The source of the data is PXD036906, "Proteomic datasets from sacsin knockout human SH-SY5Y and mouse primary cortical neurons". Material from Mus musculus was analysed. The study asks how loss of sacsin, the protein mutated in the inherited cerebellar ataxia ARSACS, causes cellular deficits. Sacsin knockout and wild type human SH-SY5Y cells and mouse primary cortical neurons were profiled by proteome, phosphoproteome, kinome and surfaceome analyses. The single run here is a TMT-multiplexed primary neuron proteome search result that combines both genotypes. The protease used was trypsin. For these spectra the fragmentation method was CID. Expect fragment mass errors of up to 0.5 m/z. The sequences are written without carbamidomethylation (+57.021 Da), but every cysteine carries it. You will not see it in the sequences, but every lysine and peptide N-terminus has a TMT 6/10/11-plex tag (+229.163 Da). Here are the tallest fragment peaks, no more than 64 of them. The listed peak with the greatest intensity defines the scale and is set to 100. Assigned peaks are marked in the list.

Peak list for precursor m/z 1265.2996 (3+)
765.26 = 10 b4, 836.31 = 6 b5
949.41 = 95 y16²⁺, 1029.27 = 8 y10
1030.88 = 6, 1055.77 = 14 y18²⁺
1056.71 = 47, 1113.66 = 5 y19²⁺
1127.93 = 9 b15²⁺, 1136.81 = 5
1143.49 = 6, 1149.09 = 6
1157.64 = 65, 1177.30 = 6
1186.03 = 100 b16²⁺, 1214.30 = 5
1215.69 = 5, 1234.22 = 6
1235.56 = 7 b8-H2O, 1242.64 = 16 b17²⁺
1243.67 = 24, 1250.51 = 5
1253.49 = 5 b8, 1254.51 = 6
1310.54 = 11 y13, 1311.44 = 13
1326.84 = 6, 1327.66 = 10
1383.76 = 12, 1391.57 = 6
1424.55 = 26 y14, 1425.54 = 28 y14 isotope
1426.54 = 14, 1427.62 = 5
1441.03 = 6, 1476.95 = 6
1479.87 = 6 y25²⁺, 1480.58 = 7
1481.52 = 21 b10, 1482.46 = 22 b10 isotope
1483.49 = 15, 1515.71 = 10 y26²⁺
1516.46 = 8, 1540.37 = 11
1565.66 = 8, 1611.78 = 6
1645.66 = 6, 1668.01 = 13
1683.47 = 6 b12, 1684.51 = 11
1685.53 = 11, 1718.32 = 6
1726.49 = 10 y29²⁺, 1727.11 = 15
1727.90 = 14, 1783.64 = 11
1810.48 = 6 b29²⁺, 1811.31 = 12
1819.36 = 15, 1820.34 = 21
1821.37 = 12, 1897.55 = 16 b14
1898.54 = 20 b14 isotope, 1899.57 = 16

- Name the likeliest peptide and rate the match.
  IYCVACQELDSDVDKDNPALNAQAALSQAR [99%]